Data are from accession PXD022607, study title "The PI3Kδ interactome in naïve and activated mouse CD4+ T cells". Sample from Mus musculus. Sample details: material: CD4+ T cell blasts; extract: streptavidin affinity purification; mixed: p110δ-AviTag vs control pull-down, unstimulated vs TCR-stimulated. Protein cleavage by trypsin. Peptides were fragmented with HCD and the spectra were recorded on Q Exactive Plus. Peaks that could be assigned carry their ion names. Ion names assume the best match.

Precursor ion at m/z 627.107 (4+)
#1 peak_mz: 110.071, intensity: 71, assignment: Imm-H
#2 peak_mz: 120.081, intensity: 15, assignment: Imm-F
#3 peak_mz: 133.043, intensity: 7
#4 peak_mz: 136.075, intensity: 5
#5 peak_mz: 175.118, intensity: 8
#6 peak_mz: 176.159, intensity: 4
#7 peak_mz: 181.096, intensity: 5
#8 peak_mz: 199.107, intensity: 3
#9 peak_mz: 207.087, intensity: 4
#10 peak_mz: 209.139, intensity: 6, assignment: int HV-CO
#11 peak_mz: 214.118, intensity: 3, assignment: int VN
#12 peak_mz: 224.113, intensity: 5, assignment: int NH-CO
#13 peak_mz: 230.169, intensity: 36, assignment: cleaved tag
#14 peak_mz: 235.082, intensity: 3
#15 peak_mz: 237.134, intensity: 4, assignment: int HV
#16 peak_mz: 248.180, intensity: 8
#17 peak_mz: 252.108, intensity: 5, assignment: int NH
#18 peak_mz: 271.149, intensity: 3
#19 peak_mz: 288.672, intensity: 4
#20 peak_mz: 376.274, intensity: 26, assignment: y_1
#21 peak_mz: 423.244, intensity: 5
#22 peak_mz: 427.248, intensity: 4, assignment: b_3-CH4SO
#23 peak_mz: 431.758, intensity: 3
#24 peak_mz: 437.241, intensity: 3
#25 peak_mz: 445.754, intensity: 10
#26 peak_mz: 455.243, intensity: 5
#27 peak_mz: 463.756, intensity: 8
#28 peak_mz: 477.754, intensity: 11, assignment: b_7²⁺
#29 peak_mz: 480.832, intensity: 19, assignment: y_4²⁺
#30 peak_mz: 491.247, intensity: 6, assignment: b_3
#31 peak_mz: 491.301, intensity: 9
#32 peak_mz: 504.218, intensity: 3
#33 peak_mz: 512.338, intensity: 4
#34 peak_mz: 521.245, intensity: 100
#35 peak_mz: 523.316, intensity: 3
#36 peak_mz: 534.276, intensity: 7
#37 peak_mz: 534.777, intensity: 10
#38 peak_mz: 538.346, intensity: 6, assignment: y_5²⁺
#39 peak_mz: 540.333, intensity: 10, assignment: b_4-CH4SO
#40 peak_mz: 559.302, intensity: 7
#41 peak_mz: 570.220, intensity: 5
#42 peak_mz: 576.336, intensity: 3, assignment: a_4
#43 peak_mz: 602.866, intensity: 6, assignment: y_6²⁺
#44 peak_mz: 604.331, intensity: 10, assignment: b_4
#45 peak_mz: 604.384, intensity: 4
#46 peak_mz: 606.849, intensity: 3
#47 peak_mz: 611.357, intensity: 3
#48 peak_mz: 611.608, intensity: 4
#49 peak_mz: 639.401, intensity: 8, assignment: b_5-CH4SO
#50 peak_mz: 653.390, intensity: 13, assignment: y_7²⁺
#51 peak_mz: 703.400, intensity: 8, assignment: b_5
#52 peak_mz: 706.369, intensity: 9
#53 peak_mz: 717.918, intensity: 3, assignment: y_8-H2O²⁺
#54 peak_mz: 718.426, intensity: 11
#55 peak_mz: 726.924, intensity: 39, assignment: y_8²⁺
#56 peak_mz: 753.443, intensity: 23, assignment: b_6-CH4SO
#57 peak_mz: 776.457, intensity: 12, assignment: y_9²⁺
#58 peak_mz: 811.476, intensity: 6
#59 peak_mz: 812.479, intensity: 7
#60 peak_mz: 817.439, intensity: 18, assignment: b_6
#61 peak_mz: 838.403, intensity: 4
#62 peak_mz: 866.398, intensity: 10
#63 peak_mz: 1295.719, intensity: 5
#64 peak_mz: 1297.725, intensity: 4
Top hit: [+229.1629]-GM[+15.9949]GLVNHVFTEDNLK[+229.1629]K[+229.1629]
Confidence: confident, 99%
Mods: a TMT 6/10/11-plex tag on the N-terminus, oxidation on M2, a TMT 6/10/11-plex tag on K15 and a TMT 6/10/11-plex tag on K16
Matched intensity: 55%
Backbone bonds with an ion: 11 of 15
Protein's organism: Mus musculus
Measured neutral mass: 2504.399 Da